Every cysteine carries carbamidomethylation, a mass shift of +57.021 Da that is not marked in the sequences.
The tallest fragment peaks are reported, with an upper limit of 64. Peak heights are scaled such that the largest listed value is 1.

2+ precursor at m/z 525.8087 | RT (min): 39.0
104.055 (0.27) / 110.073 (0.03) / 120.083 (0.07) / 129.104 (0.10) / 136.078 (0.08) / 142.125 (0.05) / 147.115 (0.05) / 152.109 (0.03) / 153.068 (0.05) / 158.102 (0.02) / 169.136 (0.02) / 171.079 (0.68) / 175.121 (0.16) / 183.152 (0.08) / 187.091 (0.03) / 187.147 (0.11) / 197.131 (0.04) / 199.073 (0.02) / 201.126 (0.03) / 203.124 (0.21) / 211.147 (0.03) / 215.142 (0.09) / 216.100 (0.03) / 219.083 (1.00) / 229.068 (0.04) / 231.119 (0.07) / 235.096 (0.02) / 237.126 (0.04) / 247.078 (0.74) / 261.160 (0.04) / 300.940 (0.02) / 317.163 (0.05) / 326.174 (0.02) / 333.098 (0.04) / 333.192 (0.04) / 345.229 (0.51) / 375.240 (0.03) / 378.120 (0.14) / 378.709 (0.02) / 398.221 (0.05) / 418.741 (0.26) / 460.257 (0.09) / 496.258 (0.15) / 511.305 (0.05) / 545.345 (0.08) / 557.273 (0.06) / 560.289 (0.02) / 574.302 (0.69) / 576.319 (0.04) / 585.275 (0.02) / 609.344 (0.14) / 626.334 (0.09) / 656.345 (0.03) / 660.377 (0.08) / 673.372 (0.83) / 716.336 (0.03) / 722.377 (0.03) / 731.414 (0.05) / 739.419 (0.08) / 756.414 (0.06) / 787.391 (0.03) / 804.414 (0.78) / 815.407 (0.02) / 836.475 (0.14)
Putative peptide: LTPLDIHNK (strong, 90%)
Chemical formula: C47H79N13O14
Monoisotopic mass: 1049.5869 Da
Share of listed intensity explained: 14%
Cleavages seen: 7 of 8
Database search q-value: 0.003
Precursor neutral mass: 1049.603 Da
Fragment assignments: 110.073 -> Imm-H | 129.104 -> y1-H2O | 147.115 -> y1 | 187.147 -> a2 | 197.131 -> b2-H2O | 215.142 -> b2 | 261.160 -> y2 | 398.221 -> y3 | 418.741 -> y7++ | 460.257 -> y8-H2O++ | 511.305 -> y4 | 626.334 -> y5 | 739.419 -> y6 | 836.475 -> y7

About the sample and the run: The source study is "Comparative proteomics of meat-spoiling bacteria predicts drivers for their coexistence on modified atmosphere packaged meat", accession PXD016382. Experimental condition: material: bacterial cells; medium: meat simulation medium; time: exponential growth phase. Digested with trypsin. Acquired on Q Exactive HF-X with HCD.